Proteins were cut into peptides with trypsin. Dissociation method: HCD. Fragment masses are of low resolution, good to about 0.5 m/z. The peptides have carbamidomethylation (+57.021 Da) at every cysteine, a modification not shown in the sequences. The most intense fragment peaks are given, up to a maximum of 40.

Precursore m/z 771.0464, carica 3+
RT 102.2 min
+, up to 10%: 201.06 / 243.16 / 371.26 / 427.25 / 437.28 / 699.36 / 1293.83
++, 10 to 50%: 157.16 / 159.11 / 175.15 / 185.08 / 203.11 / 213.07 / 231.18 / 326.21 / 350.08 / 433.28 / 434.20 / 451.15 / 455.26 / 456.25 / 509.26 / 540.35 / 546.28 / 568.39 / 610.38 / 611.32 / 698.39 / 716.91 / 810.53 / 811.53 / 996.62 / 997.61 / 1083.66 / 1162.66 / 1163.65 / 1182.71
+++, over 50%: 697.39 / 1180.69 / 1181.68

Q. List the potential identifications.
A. SDFTLPDLELPSWLSTGNYR
Estimated confidence: very high

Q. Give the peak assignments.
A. 157.16 = y1-H2O; 159.11 = immonium W; 175.15 = y1 or a2; 185.08 = b2-H2O; 203.11 = b2; 350.08 = b3; 433.28 = b4-H2O; 434.20 = b4-H2O isotope; 451.15 = b4; 509.26 = y4; 546.28 = b5-H2O; 610.38 = y5; 611.32 = y5 isotope; 697.39 = y6; 698.39 = y6 isotope; 810.53 = y7; 811.53 = y7 isotope; 996.62 = y8; 1083.66 = y9; 1162.66 = y10-H2O; 1180.69 = y10; 1181.68 = y10 isotope; 1293.83 = y11

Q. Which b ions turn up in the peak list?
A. b2, b3 and b4.

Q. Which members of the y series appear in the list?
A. y4, y5, y6, y7, y8, y9, y10 and y11.

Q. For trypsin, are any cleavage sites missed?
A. Zero missed sites.